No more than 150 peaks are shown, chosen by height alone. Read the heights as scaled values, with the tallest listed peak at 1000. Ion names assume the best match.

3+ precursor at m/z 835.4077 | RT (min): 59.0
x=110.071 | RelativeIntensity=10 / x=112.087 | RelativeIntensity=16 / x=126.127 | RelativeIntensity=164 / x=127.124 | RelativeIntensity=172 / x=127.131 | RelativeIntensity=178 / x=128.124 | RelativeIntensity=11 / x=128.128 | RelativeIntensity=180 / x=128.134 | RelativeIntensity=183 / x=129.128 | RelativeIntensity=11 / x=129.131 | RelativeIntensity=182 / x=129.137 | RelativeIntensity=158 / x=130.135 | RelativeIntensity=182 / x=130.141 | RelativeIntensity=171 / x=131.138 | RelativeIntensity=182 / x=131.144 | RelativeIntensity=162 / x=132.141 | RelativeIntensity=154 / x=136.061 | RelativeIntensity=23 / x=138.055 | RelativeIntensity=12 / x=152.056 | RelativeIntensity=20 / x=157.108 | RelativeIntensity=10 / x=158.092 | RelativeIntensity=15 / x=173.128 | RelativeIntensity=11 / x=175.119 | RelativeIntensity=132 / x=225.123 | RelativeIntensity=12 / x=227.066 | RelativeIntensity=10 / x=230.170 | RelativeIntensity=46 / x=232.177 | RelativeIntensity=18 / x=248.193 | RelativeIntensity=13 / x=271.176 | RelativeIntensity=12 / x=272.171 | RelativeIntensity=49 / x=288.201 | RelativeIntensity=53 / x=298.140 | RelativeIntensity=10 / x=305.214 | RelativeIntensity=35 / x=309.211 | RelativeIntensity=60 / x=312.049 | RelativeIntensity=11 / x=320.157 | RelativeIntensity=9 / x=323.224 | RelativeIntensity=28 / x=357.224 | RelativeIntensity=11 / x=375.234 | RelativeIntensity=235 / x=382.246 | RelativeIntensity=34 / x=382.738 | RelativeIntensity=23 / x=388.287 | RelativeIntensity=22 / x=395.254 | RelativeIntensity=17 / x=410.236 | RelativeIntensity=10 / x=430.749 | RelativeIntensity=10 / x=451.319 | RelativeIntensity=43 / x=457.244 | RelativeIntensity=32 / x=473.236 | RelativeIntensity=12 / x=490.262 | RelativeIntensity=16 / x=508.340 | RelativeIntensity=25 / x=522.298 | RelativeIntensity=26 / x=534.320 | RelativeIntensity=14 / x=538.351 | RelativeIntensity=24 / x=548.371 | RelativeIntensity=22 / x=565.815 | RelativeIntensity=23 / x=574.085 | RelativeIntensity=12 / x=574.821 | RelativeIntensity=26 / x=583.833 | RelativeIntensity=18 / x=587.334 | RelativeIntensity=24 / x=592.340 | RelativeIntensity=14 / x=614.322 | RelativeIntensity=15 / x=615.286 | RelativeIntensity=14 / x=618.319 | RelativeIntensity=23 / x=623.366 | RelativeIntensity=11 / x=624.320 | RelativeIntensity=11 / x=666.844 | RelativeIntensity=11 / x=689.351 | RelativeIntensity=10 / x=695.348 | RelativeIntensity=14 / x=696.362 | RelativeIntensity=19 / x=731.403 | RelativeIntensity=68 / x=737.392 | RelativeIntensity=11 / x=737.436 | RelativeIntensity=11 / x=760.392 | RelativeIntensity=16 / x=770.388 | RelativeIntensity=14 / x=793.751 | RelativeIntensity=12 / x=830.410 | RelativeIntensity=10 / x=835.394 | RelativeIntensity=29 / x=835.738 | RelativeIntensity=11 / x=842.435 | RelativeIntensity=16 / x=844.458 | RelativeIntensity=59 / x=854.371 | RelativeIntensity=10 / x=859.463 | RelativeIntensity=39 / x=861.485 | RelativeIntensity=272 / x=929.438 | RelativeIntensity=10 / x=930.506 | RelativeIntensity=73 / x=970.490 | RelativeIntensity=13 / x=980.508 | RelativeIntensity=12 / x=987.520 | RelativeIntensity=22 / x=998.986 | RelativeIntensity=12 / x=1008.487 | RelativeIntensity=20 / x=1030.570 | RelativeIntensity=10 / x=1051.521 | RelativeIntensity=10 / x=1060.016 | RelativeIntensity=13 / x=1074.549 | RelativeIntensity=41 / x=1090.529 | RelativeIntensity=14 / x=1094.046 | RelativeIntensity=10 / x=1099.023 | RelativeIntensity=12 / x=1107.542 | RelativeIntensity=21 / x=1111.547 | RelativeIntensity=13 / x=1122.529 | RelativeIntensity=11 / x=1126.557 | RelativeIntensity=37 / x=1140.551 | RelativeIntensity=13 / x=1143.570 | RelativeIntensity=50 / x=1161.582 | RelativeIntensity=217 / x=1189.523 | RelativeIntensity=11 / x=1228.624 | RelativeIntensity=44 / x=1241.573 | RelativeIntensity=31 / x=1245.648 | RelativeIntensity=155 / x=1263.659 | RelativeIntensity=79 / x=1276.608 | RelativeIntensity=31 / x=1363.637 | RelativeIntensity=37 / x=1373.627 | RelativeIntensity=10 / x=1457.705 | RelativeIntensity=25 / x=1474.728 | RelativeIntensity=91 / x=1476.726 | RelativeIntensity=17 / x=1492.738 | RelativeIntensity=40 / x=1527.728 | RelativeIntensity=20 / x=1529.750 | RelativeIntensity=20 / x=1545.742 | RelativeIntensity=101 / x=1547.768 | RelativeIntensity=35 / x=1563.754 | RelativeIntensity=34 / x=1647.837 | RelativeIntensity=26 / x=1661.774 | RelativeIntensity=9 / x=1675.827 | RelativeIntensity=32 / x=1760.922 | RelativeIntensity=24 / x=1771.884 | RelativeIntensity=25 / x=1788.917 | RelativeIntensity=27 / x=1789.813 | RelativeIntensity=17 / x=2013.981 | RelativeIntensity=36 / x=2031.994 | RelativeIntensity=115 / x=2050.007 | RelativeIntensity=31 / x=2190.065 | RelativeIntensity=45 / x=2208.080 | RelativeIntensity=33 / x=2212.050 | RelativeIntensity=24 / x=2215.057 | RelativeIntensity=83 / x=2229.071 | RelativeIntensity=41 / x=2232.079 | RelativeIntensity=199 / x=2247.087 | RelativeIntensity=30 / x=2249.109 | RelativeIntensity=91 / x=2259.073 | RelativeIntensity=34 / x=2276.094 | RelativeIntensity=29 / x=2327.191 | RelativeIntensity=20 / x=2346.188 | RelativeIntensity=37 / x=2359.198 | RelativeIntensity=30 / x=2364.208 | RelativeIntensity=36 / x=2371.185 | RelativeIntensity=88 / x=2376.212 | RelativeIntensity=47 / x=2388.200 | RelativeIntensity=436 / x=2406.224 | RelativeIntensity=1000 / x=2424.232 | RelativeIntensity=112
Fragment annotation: y1 = 175.119; y2 = 288.201; y3 = 375.234; y4 = 490.262; y5 = 618.319; y6 = 731.403; y7 = 859.463; y8 = 987.520; y9 = 1074.549; y10 = 1161.582; y11 = 1276.608; y12 = 1363.637; y13 = 1476.726; b2++ = 309.211; b4 = 861.485; y1-H2O = 157.108; y1-NH3 = 158.092; y2-NH3 = 271.176; y3-H2O = 357.224; y4-NH3 = 473.236; y7-NH3 = 842.435; y8-NH3 = 970.490; y10-H2O = 1143.570; y14-H3PO4 = 1545.742; y16-H3PO4 = 1789.813; b4-NH3 = 844.458; b5-H3PO4 = 930.506; b6-H3PO4++ = 522.298; b7-H3PO4++ = 565.815; b8-H3PO4 = 1245.648; b9-H3PO4++ = 666.844; b11-H3PO4 = 1547.768; b12-H3PO4 = 1675.827; b13-H3PO4 = 1788.917; b15-H3PO4 = 2031.994; b16-H3PO4++ = 1060.016; imm(R-NH3) = 112.087; cleaved tag = 305.214; reporter = 126.127; reporter = 127.124; reporter = 127.131; reporter = 128.124; reporter = 128.128; reporter = 128.134; reporter = 129.128; reporter = 129.131; reporter = 129.137; reporter = 130.135; reporter = 130.141; reporter = 131.138; reporter = 131.144; reporter = 132.141
Likeliest peptide: [TMTpro]-RREDS[Phospho]LSDSSQQLQDSLR (0.99)
Mods: a TMTpro tag on the N-terminus and phosphorylation on S5
Formula: C91[13C]7H168N31[15N]2O41P
Monoisotopic mass: 2503.1989 Da
Precursor mass error: +1.0 ppm
Species: Mus musculus

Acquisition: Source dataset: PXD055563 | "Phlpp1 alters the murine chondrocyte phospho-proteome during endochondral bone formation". The sample was taken from Mus musculus. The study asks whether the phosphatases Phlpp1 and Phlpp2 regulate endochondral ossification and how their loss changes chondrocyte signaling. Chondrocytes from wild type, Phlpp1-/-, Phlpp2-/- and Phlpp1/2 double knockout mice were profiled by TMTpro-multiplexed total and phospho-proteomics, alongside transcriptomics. Conditions of this sample: material: chondrocytes; extract: phosphopeptide enriched (Fe-NTA); fraction: 08. Digestion protease: trypsin. Recorded on Orbitrap Fusion Lumos.